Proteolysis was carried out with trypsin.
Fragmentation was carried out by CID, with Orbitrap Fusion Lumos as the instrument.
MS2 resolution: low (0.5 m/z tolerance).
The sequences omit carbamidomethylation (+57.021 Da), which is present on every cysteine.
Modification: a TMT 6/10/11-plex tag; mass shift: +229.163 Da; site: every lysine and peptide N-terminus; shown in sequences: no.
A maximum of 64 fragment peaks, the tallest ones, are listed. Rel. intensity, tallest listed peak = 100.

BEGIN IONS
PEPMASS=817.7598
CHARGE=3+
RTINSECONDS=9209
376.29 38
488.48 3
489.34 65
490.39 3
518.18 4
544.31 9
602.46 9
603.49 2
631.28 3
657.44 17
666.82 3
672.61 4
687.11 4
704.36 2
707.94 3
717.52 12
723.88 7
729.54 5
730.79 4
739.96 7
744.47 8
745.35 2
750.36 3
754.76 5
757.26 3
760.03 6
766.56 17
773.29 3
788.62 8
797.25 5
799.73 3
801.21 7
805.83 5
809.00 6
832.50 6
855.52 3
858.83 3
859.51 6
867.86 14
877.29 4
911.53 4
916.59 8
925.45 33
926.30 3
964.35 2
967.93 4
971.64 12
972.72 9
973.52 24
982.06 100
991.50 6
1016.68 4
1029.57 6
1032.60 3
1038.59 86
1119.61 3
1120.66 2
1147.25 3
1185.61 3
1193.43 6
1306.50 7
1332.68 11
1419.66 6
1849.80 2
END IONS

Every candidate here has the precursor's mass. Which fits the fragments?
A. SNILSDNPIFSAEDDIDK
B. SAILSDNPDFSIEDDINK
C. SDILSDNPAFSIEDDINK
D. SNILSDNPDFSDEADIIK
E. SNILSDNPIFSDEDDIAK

Choice D (SNILSDNPDFSDEADIIK). b and y ions matched: 9 for A, 4 for B, 4 for C, 18 for D and 9 for E.

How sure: confident
Fragment ions:
376.29  y1
489.34  y2
490.39  y2 isotope
544.31  b3
602.46  y3
603.49  y3 isotope
657.44  b4
666.82  b10++
717.52  y4
739.96  y11++
744.47  b5
745.35  b5 isotope
788.62  y5
832.50  b13++
859.51  b6
867.86  b14++
916.59  b15-H2O++
925.45  b15++
973.52  b7
982.06  b16++
1029.57  b17-H2O++
1032.60  y7
1038.59  b17++
1119.61  y8
1185.61  b9
1332.68  b10
1419.66  b11
1849.80  b15